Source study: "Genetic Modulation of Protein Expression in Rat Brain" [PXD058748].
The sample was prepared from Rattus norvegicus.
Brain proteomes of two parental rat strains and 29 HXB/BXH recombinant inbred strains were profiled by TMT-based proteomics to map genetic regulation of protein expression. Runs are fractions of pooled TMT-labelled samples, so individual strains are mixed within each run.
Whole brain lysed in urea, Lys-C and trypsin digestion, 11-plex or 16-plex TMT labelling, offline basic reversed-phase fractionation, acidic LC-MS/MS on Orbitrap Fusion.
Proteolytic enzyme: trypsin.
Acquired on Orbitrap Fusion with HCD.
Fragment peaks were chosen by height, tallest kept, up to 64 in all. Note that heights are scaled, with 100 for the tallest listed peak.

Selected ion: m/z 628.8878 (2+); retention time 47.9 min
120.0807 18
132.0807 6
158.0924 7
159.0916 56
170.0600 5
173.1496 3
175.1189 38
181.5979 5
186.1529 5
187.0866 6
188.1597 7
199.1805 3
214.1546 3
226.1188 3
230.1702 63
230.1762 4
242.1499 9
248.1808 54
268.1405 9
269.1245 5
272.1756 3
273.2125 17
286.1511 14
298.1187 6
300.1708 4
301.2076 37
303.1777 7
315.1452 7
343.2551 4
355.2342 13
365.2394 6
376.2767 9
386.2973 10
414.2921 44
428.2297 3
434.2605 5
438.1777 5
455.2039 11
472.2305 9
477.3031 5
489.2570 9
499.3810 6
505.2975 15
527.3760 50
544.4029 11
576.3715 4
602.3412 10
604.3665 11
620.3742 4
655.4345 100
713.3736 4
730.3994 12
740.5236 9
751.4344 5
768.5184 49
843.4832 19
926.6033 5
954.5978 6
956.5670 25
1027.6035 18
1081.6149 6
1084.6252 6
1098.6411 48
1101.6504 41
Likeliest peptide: (+229.16)-ALLQLWQR
ID confidence: 99%
Modified residues: a TMT 6/10/11-plex tag on the N-terminus
Formula: C56[13C]4H98N15[15N]O13
Theoretical neutral mass: 1255.7604 Da
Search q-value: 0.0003
Precursor neutral mass: 1255.761 Da
Order not fixed by the main ion series: none
Fragment annotation: 158.09 is y1-NH3, 159.09 is Imm-W, 175.12 is y1, 214.15 is internal LQ-CO, 230.17 is intact tag, 242.15 is internal LQ, 272.18 is internal LW-CO, 273.21 is a1, 286.15 is y2-NH3, 300.17 is internal LW, 301.21 is b1, 303.18 is y2, 315.15 is internal WQ, 355.23 is internal LLQ, 386.30 is a2, 414.29 is b2, 428.23 is internal QLW, 472.23 is y3-NH3, 489.26 is y3, 499.38 is a3, 527.38 is b3, 602.34 is y4, 620.37 is p-NH3(2+), 655.43 is b4, 713.37 is y5-NH3, 730.40 is y5, 740.52 is a5, 768.52 is b5, 843.48 is y6, 926.60 is a6, 954.60 is b6, 956.57 is y7